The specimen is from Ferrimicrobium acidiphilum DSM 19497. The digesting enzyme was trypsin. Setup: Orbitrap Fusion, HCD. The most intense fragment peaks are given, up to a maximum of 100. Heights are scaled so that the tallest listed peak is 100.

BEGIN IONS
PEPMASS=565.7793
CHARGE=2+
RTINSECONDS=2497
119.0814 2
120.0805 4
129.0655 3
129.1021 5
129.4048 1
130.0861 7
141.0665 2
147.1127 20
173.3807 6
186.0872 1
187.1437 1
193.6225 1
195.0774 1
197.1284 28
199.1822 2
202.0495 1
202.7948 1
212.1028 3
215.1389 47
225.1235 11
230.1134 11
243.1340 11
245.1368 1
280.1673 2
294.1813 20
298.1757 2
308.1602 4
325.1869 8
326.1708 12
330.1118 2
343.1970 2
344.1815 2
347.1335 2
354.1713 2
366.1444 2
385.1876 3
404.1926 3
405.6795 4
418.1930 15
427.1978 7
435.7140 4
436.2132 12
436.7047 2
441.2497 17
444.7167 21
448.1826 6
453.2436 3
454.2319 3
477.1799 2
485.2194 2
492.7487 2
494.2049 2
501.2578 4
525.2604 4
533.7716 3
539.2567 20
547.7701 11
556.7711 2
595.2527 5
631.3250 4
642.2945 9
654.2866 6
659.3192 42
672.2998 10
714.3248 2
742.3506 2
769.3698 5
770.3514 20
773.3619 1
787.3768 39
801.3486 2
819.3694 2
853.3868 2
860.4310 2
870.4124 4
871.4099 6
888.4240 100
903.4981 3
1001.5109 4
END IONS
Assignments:
- 120.0805: immonium F
- 129.1021: y1-H2O
- 130.0861: y1-NH3
- 147.1127: y1
- 212.1028: int TQ-H2O
- 215.1389: a2
- 225.1235: b2-H2O
- 230.1134: int TQ
- 243.1340: b2
- 294.1813: y2
- 325.1869: int LTQ-H2O
- 326.1708: b3-H2O
- 343.1970: int LTQ
- 344.1815: b3
- 347.1335: int QW[Dioxidation]
- 366.1444: int W[Dioxidation]F
- 435.7140: y6-H2O^2
- 441.2497: y3
- 444.7167: y6^2
- 448.1826: int TQW[Dioxidation]
- 454.2319: b4-H2O
- 492.7487: y7-NH3^2
- 494.2049: int QW[Dioxidation]F
- 501.2578: y7^2
- 556.7711: p-H2O^2
- 595.2527: int TQW[Dioxidation]F
- 642.2945: y4-NH3
- 659.3192: y4
- 672.2998: b5-H2O
- 770.3514: y5-NH3
- 787.3768: y5
- 819.3694: b6-H2O
- 870.4124: y6-H2O
- 888.4240: y6
- 1001.5109: y7
Best match: ELTQW[Dioxidation]FFK [probable, 90%]
Modified residues: dioxidation on W5 | Molecular formula: C55H75N11O15 | Calculated mass: 1129.5444 Da | Matched intensity: 71% | Bonds covered: 7 of 7 | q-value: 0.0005 | Taxon: Ferrimicrobium acidiphilum | Order taken from the database: none